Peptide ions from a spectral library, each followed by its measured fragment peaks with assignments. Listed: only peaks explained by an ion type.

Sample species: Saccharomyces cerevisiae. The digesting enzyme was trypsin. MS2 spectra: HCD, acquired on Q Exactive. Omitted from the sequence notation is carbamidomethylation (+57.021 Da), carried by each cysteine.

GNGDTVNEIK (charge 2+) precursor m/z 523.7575
mz 74.061 abund 195 immonium T;
mz 84.045 abund 266 immonium E-18;
mz 84.081 abund 979 immonium K-17;
mz 86.097 abund 999 immonium L/I;
mz 87.055 abund 66 immonium N;
mz 88.039 abund 96 immonium D;
mz 102.055 abund 77 immonium E;
mz 129.102 abund 780 y(1)-18;
mz 130.086 abund 404 y(1)-17;
mz 147.112 abund 645 y(1);
mz 155.045 abund 159 b(2)-17;
mz 172.071 abund 181 b(2);
mz 260.197 abund 200 y(2);
mz 327.092 abund 52 b(4)-17;
mz 428.141 abund 66 b(5)-17;
mz 444.207 abund 59 int. TVNE;
mz 503.280 abund 226 y(4);
mz 602.350 abund 146 y(5);
mz 703.393 abund 153 y(6);
mz 818.420 abund 265 y(7);
mz 875.451 abund 85 y(8)
Est. probability: 99%